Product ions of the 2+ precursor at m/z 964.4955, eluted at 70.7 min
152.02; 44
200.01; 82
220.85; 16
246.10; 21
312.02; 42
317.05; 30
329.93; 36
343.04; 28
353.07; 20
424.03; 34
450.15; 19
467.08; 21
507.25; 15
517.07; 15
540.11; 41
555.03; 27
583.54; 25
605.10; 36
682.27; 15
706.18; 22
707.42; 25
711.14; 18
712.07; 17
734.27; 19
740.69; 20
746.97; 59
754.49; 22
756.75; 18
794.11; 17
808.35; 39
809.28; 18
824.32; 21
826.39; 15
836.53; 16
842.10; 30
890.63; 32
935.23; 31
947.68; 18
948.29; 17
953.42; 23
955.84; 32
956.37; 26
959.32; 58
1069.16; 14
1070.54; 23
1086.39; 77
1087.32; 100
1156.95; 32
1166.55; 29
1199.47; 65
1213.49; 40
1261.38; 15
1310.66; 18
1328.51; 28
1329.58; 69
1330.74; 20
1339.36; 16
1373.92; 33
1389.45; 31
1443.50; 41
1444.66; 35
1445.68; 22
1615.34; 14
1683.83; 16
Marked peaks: b(2) 200.01, y(2) 246.10, y(3) 317.05, b(5)-H2O 467.08, y(5) 517.07, b(13)++ 706.18, b(7)-H2O 711.14, y(15)++ 808.35, b(8)-H2O 824.32, b(9)-NH3 953.42, p-NH3++ 956.37, y(10) 1086.39, y(11) 1199.47, y(12) 1328.51, y(13) 1443.50, y(13) M+1 1444.66
Top candidate: AQLTADEIKQNAQAEAAR (0.99)
Chemical formula: C79H134N26O30 | Calculated mass: 1926.9759 Da | Error: +0.3 ppm | Intensity explained: 29% | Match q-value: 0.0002 | Order not fixed by the main ion series: A1-Q2, T4-A5, K9-Q13, A14-E15, A17-R18

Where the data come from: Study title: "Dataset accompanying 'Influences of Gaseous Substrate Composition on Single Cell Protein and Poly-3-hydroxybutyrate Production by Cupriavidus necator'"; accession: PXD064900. Biological source: Cupriavidus necator H16. Sample conditions: strain: H16 (ATCC 17699); material: cell pellet; medium: defined minimal medium DSM 55 modified. The enzyme used for digestion was trypsin. Mass spectrometer used: Orbitrap Fusion Lumos. Fragment tolerance: 0.5 m/z.